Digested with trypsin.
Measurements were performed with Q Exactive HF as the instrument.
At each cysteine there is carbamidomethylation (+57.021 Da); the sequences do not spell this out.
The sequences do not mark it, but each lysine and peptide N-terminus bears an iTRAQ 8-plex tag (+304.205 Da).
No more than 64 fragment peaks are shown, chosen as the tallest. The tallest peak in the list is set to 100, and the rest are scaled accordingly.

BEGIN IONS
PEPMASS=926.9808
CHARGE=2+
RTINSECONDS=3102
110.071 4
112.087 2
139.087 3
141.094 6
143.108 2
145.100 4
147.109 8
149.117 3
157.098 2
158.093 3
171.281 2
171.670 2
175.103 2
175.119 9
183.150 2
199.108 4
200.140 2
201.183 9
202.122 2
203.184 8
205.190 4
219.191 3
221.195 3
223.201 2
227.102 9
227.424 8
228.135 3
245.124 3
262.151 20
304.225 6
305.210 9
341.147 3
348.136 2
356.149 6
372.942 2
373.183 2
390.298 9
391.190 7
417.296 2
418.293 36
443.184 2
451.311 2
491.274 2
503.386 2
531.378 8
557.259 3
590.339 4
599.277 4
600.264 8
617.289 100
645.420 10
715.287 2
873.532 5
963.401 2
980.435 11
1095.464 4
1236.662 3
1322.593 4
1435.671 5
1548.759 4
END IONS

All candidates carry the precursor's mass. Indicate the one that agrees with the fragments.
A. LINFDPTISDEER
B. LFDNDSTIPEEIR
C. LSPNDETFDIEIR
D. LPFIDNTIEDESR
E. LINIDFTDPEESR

Result: E, LINIDFTDPEESR.

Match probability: 99%
Assignments: 112.087 immonium R-NH3 | 158.093 y(1)-NH3 | 175.119 y(1) | 199.108 int PE-CO | 200.140 int IN-CO | 227.102 int PE | 228.135 int IN | 245.124 y(2)-NH3 | 262.151 y(2) | 305.210 cleaved tag | 373.183 y(3)-H2O | 390.298 a(1) | 391.190 y(3) | 418.293 b(1) | 503.386 a(2) | 531.378 b(2) | 599.277 y(5)-H2O | 600.264 y(5)-NH3 | 617.289 y(5) | 645.420 b(3) | 715.287 y(6)-NH3 | 873.532 b(5) | 963.401 y(8)-NH3 | 980.435 y(8) | 1095.464 y(9) | 1236.662 b(8) | 1322.593 y(11) | 1435.671 y(12)